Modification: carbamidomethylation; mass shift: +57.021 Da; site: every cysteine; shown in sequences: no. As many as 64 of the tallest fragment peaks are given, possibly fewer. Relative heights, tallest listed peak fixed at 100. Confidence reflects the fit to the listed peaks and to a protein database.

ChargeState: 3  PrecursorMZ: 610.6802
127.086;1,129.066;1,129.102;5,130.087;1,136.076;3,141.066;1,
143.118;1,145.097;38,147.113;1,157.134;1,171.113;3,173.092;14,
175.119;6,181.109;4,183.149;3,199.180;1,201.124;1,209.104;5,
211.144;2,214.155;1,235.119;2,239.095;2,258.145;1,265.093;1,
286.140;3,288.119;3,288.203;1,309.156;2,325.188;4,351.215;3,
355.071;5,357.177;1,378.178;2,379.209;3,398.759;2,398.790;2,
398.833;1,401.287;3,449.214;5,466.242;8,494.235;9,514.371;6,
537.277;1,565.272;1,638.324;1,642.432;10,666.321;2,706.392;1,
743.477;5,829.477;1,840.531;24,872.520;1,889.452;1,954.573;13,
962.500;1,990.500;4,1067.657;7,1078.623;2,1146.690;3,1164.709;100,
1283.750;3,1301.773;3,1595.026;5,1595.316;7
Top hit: TADGIAHPLNPTQLILR
Certainty: 0.99
PTMs: none | Elemental formula: C81H136N24O24 | Precursor error: +1.5 ppm | Share of listed intensity explained: 78% | Backbone bonds with an ion: 13 of 16 | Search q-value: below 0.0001 | Precursor neutral mass: 1829.019 Da
Assigned peaks: y1 at 175.119 | y2 at 288.203 | y3 at 401.287 | y4 at 514.371 | y5 at 642.432 | y6 at 743.477 | y7 at 840.531 | y8 at 954.573 | y9 at 1067.657 | y10 at 1164.709 | y11 at 1301.773 | y15^2 at 829.477 | b2 at 173.092 | b3 at 288.119 | b7 at 666.321 | b10 at 990.500 | y10-H2O at 1146.690 | y11-H2O at 1283.750 | a2 at 145.097 | a7 at 638.324 | a10 at 962.500 | int(GI-CO) at 143.118 | int(GI) at 171.113 | int(AH-CO) at 181.109 | int(PL-CO) at 183.149 | int(AH) at 209.104 | int(PL) at 211.144 | int(HP) at 235.119 | int(DGI) at 286.140 | int(PLN) at 325.188 | int(ADGI) at 357.177 | int(GIAH) at 379.209

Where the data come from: The material is from Schistosoma mansoni. Digestion was done with trypsin.